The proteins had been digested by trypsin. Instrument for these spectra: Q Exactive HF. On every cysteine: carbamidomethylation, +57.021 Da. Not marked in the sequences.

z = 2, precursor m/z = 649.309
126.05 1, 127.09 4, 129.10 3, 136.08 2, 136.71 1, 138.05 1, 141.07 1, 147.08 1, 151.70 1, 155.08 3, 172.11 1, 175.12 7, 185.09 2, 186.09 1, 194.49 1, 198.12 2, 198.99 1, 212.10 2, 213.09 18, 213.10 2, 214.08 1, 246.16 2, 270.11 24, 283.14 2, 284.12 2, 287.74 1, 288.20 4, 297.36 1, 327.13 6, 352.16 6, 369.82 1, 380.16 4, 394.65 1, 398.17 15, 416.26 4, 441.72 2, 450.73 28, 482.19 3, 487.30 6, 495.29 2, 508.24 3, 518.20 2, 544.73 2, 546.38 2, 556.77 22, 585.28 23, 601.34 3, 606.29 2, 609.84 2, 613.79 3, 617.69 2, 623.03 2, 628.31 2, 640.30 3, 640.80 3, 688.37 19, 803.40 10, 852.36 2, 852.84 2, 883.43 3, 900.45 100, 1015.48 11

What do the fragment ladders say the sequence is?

The precursor is at m/z 649.309, its charge is 2+, and its neutral mass is 1296.603 Da.

Beginning at water plus a proton (19.018), read the y ions from the C-terminus:
y1 175.12: +156.10 = R
y2 288.20: +113.08 = L/I
y3 416.26: +128.06 = Q
y4 487.30: +71.04 = A
y5 601.34: +114.04 = N
y6 688.37: +87.03 = S
y7 803.40: +115.03 = D
y8 900.45: +97.05 = P
y9 1015.48: +115.03 = D
Difference between MH+ and the last y ion: 282.13 = residues not identified by this step

From a start of one proton (1.007), the b ions read from the N-terminal end:
b ion 186.09: +185.08 = a gap that may be A + N, or G + Q (this step gives no order)
b ion 283.14: +97.05 = P
b ion 398.17: +115.03 = D

So far the sequence reads [185.08]PDPDSNAQLR, with masses in place of the unread parts. Any L could be I.

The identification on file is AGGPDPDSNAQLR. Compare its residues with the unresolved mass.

AGG accounts for the 185.08 gap (calc. 185.080).
Peptide mass: 1296.606 Da (calculated).

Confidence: 99%
Assigned peaks: int. GP-CO 127.09; int. GP 155.08; y1 175.12; int. PD-CO 185.09; b3 186.09; int. GGP 212.10; int. PD 213.09; int. GPD 270.11; b4 283.14; y2 288.20; int. GGPD 327.13; b5-H2O 380.16; b5 398.17; y3 416.26; y8-H2O^2 441.72; y8^2 450.73; y4 487.30; y9^2 508.24; y10^2 556.77; y11^2 585.28; y5 601.34; y12^2 613.79; precursor-H2O^2 640.30; precursor-NH3^2 640.80; y6 688.37; y7 803.40; y8-NH3 883.43; y8 900.45; y9 1015.48